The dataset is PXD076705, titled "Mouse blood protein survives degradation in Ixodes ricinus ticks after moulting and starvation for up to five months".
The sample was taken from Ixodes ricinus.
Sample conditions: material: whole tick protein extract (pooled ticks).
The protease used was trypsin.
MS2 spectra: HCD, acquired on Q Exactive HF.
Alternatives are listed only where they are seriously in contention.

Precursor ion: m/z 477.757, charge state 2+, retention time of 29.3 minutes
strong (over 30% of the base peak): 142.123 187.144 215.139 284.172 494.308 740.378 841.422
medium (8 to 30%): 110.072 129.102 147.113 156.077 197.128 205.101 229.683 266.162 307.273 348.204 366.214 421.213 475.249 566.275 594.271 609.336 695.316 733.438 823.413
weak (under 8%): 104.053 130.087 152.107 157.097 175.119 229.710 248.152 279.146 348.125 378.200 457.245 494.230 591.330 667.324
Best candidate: ITMDPIHK
ID confidence: confident
Modifications: none; Theoretical neutral mass: 953.5004 Da; Explained intensity: 72%; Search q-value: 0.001; Species: Ixodes ricinus; Order not shown by the fragments: P5-I6
Marked peaks:
494.308  y4+
187.144  a2+
841.422  y7+
284.172  y2+
740.378  y6+
215.139  b2+
266.162  y2-H2O+
609.336  y5+
110.072  immonium H
348.204  internal PIH
147.113  y1+
197.128  b2-H2O+
129.102  y1-H2O+
421.213  y7++
823.413  y7-H2O+
104.053  immonium M
348.125  internal TMD
130.087  y1-NH3+
591.330  y5-H2O+